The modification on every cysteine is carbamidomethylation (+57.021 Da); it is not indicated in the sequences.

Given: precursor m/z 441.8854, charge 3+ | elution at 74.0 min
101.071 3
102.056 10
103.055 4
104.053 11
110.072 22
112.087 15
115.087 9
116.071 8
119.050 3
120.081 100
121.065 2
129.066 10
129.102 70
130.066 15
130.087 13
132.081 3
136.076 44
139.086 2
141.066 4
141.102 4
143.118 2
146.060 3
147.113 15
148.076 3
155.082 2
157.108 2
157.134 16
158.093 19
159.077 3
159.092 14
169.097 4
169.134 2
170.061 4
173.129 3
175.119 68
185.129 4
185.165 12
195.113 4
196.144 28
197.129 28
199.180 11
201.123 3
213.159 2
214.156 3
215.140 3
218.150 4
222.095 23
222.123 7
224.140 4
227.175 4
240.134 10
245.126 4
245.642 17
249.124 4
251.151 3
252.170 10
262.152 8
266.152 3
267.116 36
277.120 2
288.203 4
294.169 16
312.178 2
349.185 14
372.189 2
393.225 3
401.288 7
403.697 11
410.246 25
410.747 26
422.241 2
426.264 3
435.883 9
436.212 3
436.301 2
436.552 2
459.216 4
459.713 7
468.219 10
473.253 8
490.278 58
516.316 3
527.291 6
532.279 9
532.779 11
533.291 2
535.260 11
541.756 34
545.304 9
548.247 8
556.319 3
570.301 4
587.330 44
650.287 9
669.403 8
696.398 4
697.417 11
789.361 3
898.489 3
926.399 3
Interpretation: QLFERDWSSR (99%)
Molecular formula: C58H86N18O18
Share of listed intensity explained: 32%
Cleavages seen: 8 of 9
Protein's organism: Homo sapiens
Order not shown by the fragments: Q1-L2
Labelled peaks: a1 = 101.071; imm E = 102.056; imm R-NH3 = 112.087; imm F = 120.081; y1-H2O = 157.108; y1-NH3 = 158.093; imm W = 159.092; y1 = 175.119; a2 = 214.156; b2-H2O = 224.140; y2-NH3 = 245.126; y2 = 262.152; y3 = 349.185; b3-NH3 = 372.189; y6²⁺ = 403.697; precursor-H2O³⁺ = 435.883; precursor-NH3³⁺ = 436.212; y7-H2O²⁺ = 459.216; y7-NH3²⁺ = 459.713; y7²⁺ = 468.219; y4 = 535.260; y8²⁺ = 541.756; int(FERD) = 548.247; y5 = 650.287; y6-NH3 = 789.361

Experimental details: Source organism: Homo sapiens. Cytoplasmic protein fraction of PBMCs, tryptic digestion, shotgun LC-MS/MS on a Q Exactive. Sample details: material: peripheral blood mononuclear cells; treatment: inflammatory stimulation; extract: cytoplasmic protein fraction; method: Q Exactive, shotgun LC-MS/MS. For digestion, trypsin was used. The peptide ions were fragmented by HCD.